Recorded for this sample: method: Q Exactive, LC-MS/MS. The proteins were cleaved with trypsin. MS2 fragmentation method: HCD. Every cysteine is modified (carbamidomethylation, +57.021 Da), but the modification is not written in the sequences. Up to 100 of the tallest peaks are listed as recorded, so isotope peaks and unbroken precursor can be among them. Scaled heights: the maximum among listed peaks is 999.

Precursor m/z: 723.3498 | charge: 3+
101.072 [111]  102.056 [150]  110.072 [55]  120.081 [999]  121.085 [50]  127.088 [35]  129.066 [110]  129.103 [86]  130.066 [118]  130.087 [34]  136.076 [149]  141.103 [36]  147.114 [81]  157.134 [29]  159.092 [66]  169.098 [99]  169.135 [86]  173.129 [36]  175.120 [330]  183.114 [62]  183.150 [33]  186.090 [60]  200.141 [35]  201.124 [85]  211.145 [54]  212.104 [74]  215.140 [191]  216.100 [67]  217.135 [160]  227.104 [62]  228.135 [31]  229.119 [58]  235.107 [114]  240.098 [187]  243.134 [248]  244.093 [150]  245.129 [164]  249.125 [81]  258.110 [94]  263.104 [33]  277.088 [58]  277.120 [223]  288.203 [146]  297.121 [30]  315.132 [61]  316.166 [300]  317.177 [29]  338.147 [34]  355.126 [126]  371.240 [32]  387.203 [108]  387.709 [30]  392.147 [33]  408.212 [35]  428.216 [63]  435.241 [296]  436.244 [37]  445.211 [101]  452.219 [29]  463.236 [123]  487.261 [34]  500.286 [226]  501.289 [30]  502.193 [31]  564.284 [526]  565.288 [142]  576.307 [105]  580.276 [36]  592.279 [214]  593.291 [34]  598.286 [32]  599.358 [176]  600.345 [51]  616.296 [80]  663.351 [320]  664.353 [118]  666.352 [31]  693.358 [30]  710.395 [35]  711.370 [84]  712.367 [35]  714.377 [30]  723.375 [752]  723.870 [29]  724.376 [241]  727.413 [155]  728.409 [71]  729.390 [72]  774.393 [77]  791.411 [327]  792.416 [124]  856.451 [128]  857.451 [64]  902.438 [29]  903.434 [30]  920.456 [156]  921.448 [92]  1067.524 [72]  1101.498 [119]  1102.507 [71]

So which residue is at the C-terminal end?
Arginine (R)

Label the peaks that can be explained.
y1 (175.120); y2 (288.203); y3 (435.241); y4 (564.284); y5 (663.351); y6 (791.411); y7 (920.456); y8 (1067.524); b2 (243.134); b4 (428.216); b6 (616.296); y3-CH4SO (371.240); y4-CH4SO (500.286); y5-CH4SO (599.358); y6-CH4SO (727.413); y6-H2O^2+ (387.203); y7-CH4SO (856.451); y7-H2O (902.438); y7-NH3 (903.434); y7-NH3^2+ (452.219); b6-H2O (598.286); b7-H2O (711.370); a2 (215.140); int(GQ) (186.090); int(QV-CO) (200.141); int(VE-CO) (201.124); int(QS) (216.100); int(QV) (228.135); int(VE) (229.119); int(DF-CO) (235.107); int(EQ-H2O) (240.098); int(QD) (244.093); int(FE-CO) (249.125); int(EQ) (258.110); int(DF) (263.104); int(EM(+15.99)) (277.088); int(FE) (277.120); int(EGQ-H2O) (297.121); int(EGQ) (315.132); int(DFE) (392.147); imm(Q) (101.072); imm(E) (102.056); imm(F) (120.081); imm(F) 13C (121.085); y3 13C (436.244); y4-CH4SO 13C (501.289); y4 13C (565.288); y5 13C (664.353); b7-H2O 13C (712.367); y6 13C (792.416); y7-CH4SO 13C (857.451)

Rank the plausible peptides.
LEGQSTIEQDFEQVEM(+15.99)IR [99%]

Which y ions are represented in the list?
y1, y2, y3, y4, y5, y6, y7 and y8.

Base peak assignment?
m/z 120.081 is due to imm(F), that is, the immonium ion of phenylalanine.

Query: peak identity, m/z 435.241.
Peak m/z 435.241 -> y3: the last 3 residues (MIR), charge 1+.

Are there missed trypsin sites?
No missed sites.